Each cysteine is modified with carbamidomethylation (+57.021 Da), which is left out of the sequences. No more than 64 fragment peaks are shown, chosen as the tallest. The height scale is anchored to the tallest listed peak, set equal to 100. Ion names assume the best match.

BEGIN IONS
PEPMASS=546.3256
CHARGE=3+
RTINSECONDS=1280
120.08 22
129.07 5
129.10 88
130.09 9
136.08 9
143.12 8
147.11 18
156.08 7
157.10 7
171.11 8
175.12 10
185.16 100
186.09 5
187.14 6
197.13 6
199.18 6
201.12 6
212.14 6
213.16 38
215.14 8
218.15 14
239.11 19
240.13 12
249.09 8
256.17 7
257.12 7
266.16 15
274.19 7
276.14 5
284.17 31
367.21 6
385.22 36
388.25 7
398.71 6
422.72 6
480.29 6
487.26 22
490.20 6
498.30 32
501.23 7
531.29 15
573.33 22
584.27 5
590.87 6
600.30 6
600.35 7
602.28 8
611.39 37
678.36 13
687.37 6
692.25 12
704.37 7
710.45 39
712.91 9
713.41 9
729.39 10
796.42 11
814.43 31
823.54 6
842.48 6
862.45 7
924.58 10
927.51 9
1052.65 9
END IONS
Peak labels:
  147.11 y1+
  284.17 y2+
  385.22 y3+
  498.30 y4+
  611.39 y5+
  710.45 y6+
  823.54 y7+
  924.58 y8+
  1052.65 y9+
  590.87 y10++
  712.91 y12++
  213.16 b2+
  814.43 b7+
  927.51 b8+
  129.10 y1-H2O+
  130.09 y1-NH3+
  266.16 y2-H2O+
  367.21 y3-H2O+
  480.29 y4-H2O+
  796.42 b7-H2O+
  398.71 b7-H2O++
  185.16 a2+
  187.14 int(TI-CO)
  197.13 int(TI-H2O)
  215.14 int(TI)
  239.11 int(TH)
  501.23 int(DEKQ)
  713.41 y12++ iso1
Plausible peptides:
1) LVDEKQTIVIITHK (99%)
Modifications: none
Monoisotopic mass: 1635.9560 Da
Precursor error: -0.6 ppm
Share of listed intensity explained: 65%
Cleavages seen: 11 of 13
From protein: ABC transporter, ATP-binding protein (tcyC, C7GCP4)
Organism: Roseburia intestinalis
Precursor neutral mass: 1635.955 Da
Further peaks fit a co-eluting peptide: M[Oxidation]KVGVIGAGTMGQGIAK/3 at m/z 545.30, with y2+ 218.15, b2+ 276.14, y4+ 388.25, b5+ 531.29, y6+ 573.33, y7+ 704.37, y9+ 862.45

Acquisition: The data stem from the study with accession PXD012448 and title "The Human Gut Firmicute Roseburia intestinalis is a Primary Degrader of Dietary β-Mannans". The sample was taken from Roseburia intestinalis L1-82. Experimental condition: strain: L1-82; genome: PRJNA30005; medium: YCFA with 0.5% glucose; time: mid-exponential phase. Digestion of the proteins employed trypsin. Instrument = Q Exactive; fragmentation = HCD.